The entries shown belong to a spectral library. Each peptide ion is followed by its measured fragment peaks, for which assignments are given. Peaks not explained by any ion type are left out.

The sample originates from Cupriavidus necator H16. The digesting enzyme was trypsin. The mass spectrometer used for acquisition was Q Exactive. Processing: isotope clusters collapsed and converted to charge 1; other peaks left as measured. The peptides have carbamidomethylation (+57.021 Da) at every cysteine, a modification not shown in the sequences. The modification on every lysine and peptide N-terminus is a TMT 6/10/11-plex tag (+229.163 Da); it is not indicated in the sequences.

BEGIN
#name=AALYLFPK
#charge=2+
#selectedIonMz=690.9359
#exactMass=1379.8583
(120.08,0.34) immonium F
(136.08,0.21) immonium Y
(157.13,0.03) AL-CO internal
(185.13,0.02) AL internal
(230.17,1.00) intact tag
(273.21,0.14) a1
(277.16,0.03) LY internal
(301.21,0.27) b1
(344.25,0.08) a2
(348.19,0.03) ALY internal
(372.25,0.39) b2
(376.28,0.47) y1
(457.34,0.06) a3
(473.33,0.90) y2
(485.33,0.35) b3
(620.40,0.26) y3
(648.39,0.39) b4
(733.48,0.12) y4
(761.48,0.32) b5
(880.56,0.07) a6
(896.55,0.08) y5
(908.55,0.19) b6
(1009.63,0.03) y6
(1080.66,0.03) y7
(1380.87,0.60) p
END
P(correct): 99%

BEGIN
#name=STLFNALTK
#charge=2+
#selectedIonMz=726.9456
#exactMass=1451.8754
(120.08,0.15) immonium F
(230.17,0.53) intact tag
(289.21,0.04) a1
(317.20,0.10) b1
(376.28,0.24) y1
(390.26,0.02) a2
(418.25,0.13) b2
(477.33,0.14) y2
(503.34,0.07) a3
(513.33,0.02) b3-H2O
(531.34,0.13) b3
(590.41,0.08) y3
(650.41,0.02) a4
(661.45,0.07) y4
(678.41,0.08) b4
(717.94,0.03) p-H2O^2
(775.49,0.09) y5
(792.45,0.13) b5
(835.48,0.03) a6
(863.49,0.12) b6
(922.56,0.09) y6
(976.57,0.07) b7
(1035.64,0.02) y7
(1077.61,0.02) b8
(1136.69,0.03) y8
(1452.89,1.00) p
END
P(correct): 99%

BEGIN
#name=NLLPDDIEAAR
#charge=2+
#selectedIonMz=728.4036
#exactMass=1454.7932
(102.06,0.05) immonium E
(112.09,0.09) immonium R-NH3
(158.09,0.14) y1-NH3
(175.12,0.49) y1
(229.13,0.07) y2-NH3
(230.17,0.77) intact tag
(246.16,0.04) y2
(300.17,0.06) y3-NH3
(316.22,0.08) a1
(317.19,0.19) y3
(328.12,0.16) PDD internal
(344.22,0.38) b1
(429.30,0.15) a2
(441.20,0.03) LPDD internal
(457.30,0.39) b2
(542.39,0.04) a3
(559.32,0.37) y5
(570.24,0.05) PDDIE internal
(570.38,0.41) b3
(674.35,0.22) y6
(782.46,0.07) b5
(886.43,0.33) y8
(897.49,0.26) b6
(999.51,0.11) y9
(1010.58,0.04) b7
(1112.60,0.09) y10
(1139.61,0.06) b8
(1455.81,1.00) p
END
P(correct): 99%

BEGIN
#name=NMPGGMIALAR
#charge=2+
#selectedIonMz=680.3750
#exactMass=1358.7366
(104.05,0.06) immonium M
(112.09,0.08) immonium R-NH3
(158.09,0.10) y1-NH3
(175.12,0.41) y1
(212.10,0.06) PGG internal
(229.13,0.06) y2-NH3
(230.17,1.00) intact tag
(316.22,0.05) a1
(343.14,0.04) MPGG internal
(344.21,0.27) b1
(430.28,0.06) y4
(447.26,0.09) a2
(475.25,0.11) b2
(527.27,0.04) PGGMIA internal
(686.35,0.04) b5
(817.39,0.15) b6
(885.50,0.23) y9
(930.48,0.05) b7
(1001.51,0.06) b8
(1016.54,0.06) y10
END
P(correct): 99%